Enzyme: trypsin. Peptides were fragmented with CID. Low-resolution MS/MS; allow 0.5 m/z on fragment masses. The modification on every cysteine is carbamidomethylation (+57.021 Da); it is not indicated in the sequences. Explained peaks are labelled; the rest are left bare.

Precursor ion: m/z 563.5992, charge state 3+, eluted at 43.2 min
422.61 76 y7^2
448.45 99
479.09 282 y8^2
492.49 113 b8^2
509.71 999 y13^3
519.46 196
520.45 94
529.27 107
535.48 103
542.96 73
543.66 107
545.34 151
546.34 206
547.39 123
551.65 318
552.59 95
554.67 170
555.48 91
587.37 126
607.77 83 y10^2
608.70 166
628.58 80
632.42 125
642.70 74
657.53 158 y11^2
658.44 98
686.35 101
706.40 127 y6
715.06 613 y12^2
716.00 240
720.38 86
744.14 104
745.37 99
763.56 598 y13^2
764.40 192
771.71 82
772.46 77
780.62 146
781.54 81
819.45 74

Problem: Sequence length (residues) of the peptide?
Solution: It has 14 residues.

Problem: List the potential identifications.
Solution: {"YPDVEEIHMAEIDK": "99%"}